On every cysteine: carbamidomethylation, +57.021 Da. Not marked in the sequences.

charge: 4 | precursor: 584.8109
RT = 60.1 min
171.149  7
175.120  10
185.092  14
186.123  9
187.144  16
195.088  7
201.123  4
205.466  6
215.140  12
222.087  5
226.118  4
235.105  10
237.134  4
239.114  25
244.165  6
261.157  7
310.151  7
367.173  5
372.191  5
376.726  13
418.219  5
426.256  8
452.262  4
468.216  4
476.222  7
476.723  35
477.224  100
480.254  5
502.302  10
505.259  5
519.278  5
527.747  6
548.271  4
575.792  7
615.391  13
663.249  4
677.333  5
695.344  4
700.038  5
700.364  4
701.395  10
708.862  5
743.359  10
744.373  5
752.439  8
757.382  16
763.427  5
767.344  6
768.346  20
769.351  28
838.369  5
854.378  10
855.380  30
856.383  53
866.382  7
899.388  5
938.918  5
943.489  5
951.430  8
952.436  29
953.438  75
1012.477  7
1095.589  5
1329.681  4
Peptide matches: {"THAGLGTGKPSSFEDVHLLQNK": 0.99}
Modified residues: none | Error: +9.6 ppm | Intensity explained: 22% | Cleavages seen: 14 of 21 | Observed mass: 2335.214 Da
Assigned peaks: y2 +NK (261.16), y4 +LQ (502.30), y5 +L (615.39), y6 +H (752.44), y6^2+ (376.73), y7^2+ +V (426.26), y9 +ED (1095.59), y11 +SF (1329.68), y12^2+ +S (708.86), y13^2+ +P (757.38), y13^3+ (505.26), y20^3+ (700.04), b2 +TH (239.11), b3 +A (310.15), b4 +G (367.17), b5 +L (480.25), b8 +GTG (695.34), b15^2+ (743.36), y3-NH3 (372.19), b6-H2O (519.28), b8-H2O (677.33), a5 (452.26)

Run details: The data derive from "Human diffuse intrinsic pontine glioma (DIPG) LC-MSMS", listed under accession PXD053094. The sample was sourced from Homo sapiens. Conditions of this sample: material: anti-Flag immunoprecipitate from whole-cell lysate; extract: Flag affinity pull-down, SDS-PAGE gel bands. The digesting enzyme was trypsin. The instrument in this experiment was Q Exactive HF; ions were fragmented by HCD.